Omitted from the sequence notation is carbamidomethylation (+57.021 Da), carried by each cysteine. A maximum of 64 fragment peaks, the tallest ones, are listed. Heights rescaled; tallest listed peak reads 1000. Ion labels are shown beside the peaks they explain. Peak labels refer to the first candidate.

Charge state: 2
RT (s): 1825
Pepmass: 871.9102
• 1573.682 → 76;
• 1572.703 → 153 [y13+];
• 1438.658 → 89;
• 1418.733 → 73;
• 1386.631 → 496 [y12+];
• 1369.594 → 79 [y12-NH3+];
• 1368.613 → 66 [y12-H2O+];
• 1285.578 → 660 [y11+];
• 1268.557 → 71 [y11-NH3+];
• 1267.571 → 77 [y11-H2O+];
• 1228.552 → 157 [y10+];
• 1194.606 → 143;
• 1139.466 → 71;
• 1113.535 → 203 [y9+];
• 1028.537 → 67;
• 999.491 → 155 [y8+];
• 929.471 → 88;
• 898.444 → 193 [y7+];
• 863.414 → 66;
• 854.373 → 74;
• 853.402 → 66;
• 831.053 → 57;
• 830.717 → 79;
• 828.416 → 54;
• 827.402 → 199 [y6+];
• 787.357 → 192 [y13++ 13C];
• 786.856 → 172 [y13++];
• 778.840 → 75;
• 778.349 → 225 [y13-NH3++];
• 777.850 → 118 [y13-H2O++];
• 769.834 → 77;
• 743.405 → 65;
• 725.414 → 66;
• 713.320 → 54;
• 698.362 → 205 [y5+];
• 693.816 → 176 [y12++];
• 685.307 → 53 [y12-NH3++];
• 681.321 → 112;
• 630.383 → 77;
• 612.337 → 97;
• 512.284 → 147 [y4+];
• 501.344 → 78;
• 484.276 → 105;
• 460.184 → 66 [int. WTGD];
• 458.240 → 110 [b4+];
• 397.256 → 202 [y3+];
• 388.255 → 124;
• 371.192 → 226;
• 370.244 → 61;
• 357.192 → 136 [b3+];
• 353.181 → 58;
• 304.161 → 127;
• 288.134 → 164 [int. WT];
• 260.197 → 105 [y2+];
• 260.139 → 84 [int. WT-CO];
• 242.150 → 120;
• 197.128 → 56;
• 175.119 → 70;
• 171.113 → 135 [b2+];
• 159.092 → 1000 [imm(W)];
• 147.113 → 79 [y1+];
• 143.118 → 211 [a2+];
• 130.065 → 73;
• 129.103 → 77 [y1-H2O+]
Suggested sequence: AVWTGDNTAEWDHLK
Reliability: 0.99
Intensity explained: 69%; Cleavages seen: 13 of 14; Source protein: Neutral alpha-glucosidase AB (GANAB, Q14697); Species: Homo sapiens; Residues the ladder does not order: A1-V2

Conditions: Taxonomy: Homo sapiens. The sample: run type: fraction series; strain: Hep3B; material: cells; health: hepatocellular carcinoma; method: Q Exactive, data-dependent LC-MS/MS; fraction: fraction 3. Method used for fragmentation: HCD.